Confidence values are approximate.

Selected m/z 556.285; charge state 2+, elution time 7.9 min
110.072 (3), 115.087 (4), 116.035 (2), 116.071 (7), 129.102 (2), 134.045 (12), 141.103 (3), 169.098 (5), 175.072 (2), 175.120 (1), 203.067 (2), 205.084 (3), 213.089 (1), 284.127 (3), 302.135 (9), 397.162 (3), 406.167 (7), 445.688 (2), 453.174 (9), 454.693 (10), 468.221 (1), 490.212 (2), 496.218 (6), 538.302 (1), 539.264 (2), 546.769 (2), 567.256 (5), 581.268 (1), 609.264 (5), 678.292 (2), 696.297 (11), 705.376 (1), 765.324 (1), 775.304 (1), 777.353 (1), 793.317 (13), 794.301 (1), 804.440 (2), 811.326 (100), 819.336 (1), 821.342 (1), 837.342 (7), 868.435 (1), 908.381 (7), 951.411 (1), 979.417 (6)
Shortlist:
1. DKYLM[+15.9949]AQAR: strong
PTMs: oxidation on M5
Molecular formula: C47H78N14O15S
Monoisotopic mass: 1110.5492 Da
Matched intensity: 2%
Backbone bonds with an ion: 3 of 8
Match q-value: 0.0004
Source protein: alanine--glyoxylate transaminase (DEACI_1374, A0A8S0XBC2)
Measured neutral mass: 1110.555 Da
Order not shown by the fragments: D1-K2, L4-A8
Labelled peaks: y1 = 175.120, y6 = 705.376, y7-CH4SO = 804.440, y7 = 868.435
Probably mixed in: DSGVHAEDPAD (2+, m/z 556.73): y1 = 134.045, b2 = 203.067, y2 = 205.084, y3 = 302.135, b5 = 496.218, b6 = 567.256, b7 = 696.297, b8 = 811.326, b10 = 979.417

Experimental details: The sample under study is from Acididesulfobacillus acetoxydans. Sample details: strain: DSM 29876; material: cells; medium: anoxic basal medium with glycerol and yeast extract; time: mid-exponential phase; treatment: sulfate as electron acceptor (20 mM sulfate). Proteins were digested with trypsin. Recorded with HCD fragmentation (instrument: Orbitrap Exploris 480).